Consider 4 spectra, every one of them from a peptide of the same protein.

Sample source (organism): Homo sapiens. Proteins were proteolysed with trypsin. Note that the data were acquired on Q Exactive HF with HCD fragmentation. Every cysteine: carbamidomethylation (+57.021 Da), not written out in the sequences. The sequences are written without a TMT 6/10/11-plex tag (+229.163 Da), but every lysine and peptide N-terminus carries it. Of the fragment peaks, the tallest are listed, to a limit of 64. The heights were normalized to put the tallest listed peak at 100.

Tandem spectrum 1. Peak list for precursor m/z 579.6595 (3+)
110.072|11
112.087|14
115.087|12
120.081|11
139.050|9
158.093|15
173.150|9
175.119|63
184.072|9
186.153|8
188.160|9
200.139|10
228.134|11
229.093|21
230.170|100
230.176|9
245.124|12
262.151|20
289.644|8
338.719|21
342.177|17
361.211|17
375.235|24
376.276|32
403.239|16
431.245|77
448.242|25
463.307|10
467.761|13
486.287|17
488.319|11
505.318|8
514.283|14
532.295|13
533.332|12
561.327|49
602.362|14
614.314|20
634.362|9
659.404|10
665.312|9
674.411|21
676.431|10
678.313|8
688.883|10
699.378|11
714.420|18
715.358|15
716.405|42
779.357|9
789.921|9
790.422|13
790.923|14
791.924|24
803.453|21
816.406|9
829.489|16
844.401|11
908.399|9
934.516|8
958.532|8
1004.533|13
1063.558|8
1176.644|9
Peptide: MSLIEEEGSKR
Estimated confidence: almost certain
Fragment matches:
175.12  y(1)
676.43  y(4)
338.72  y(4)^2+
403.24  y(5)^2+
934.52  y(6)
467.76  y(6)^2+
1063.56  y(7)
1176.64  y(8)
688.88  y(10)^2+
361.21  b(1)
448.24  b(2)
561.33  b(3)
674.41  b(4)
803.45  b(5)
158.09  y(1)-NH3
659.40  y(4)-NH3
533.33  a(3)
112.09  imm R-NH3
230.17  intact tag
Likely also present: SGGM(ox)SNELNNIISR, 3+, precursor 579.63. Ions: y(2) 262.15, y(3) 375.24, b(3) 431.25, y(4) 488.32, y(5) 602.36, b(5) 665.31, y(6) 716.41, b(6) 779.36, y(7) 829.49, b(7) 908.40, y(8) 958.53

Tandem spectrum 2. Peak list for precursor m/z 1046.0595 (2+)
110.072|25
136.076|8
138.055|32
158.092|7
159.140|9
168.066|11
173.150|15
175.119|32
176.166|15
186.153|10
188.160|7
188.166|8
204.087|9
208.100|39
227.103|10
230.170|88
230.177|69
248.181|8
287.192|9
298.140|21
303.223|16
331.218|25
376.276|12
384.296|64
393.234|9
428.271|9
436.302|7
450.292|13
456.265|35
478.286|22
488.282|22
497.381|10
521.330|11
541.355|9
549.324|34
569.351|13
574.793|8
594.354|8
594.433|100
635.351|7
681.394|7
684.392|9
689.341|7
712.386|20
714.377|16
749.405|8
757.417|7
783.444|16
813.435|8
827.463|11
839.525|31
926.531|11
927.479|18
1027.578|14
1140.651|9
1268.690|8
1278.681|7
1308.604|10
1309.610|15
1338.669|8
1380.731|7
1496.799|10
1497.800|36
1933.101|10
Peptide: TFAYTNHTVLPEALER
Estimated confidence: almost certain
Fragment matches:
175.12  y(1)
488.28  y(4)
714.38  y(6)
827.46  y(7)
926.53  y(8)
1027.58  y(9)
1278.68  y(11)
331.22  b(1)
478.29  b(2)
549.32  b(3)
712.39  b(4)
813.44  b(5)
927.48  b(6)
158.09  y(1)-NH3
303.22  a(1)
450.29  a(2)
521.33  a(3)
684.39  a(4)
298.14  internal PEA
110.07  imm H
136.08  imm Y
230.17  intact tag
Likely also present: PEIVDTCSLASPASVCR, 2+, precursor 1046.03. Ions: b(2) 456.27, b(3) 569.35, y(6) 689.34, b(5) 783.44, y(12) 1308.60

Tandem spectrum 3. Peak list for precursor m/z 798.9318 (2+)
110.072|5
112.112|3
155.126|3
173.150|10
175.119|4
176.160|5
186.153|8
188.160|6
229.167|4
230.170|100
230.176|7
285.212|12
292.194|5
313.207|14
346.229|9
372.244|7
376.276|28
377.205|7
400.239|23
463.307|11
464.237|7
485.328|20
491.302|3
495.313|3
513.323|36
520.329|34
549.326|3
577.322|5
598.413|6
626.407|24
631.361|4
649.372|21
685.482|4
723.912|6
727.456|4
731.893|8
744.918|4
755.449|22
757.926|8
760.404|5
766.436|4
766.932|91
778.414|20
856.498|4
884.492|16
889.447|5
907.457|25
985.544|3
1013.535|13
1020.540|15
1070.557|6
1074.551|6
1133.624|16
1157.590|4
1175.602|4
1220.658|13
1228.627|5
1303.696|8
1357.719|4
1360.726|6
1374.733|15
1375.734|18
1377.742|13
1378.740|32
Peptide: M(ox)SLIEEEGSK
Estimated confidence: almost certain
Fragment matches:
376.28  y(1)
463.31  y(2)
520.33  y(3)
649.37  y(4)
778.41  y(5)
907.46  y(6)
1020.54  y(7)
1133.62  y(8)
1220.66  y(9)
377.21  b(1)
464.24  b(2)
577.32  b(3)
631.36  y(4)-H2O
760.40  y(5)-H2O
889.45  y(6)-H2O
400.24  b(2)-CH4SO
513.32  b(3)-CH4SO
626.41  b(4)-CH4SO
755.45  b(5)-CH4SO
884.49  b(6)-CH4SO
1013.54  b(7)-CH4SO
1070.56  b(8)-CH4SO
1157.59  b(9)-CH4SO
549.33  a(3)
766.93  parent-CH4SO^2+
230.17  intact tag

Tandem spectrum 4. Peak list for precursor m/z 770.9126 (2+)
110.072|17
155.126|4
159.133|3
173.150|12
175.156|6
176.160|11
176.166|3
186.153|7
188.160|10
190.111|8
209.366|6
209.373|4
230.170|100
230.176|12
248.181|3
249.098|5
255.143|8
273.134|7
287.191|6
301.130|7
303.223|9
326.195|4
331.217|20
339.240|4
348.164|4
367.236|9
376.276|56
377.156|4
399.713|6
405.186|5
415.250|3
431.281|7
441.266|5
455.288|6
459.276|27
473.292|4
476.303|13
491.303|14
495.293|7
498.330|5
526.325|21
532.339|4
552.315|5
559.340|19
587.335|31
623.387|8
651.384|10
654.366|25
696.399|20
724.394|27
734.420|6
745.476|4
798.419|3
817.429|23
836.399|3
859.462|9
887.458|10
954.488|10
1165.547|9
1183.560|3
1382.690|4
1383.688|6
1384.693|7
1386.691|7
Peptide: TQQHYYDK
Estimated confidence: almost certain
Fragment matches:
376.28  y(1)
491.30  y(2)
654.37  y(3)
817.43  y(4)
954.49  y(5)
331.22  b(1)
459.28  b(2)
587.34  b(3)
724.39  b(4)
887.46  b(5)
1165.55  b(7)
473.29  y(2)-H2O
441.27  b(2)-H2O
303.22  a(1)
431.28  a(2)
559.34  a(3)
696.40  a(4)
859.46  a(5)
273.13  internal HY-CO
301.13  internal HY
110.07  imm H
230.17  intact tag

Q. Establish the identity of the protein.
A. Glycogen phosphorylase, liver form (PYGL, P06737).

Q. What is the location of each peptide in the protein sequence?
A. TQQHYYDK (71-78), TFAYTNHTVLPEALER (372-387), MSLIEEEGSK (429-438), MSLIEEEGSKR (429-439).

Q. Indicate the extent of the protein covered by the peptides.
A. 35 of its 847 residues (4%).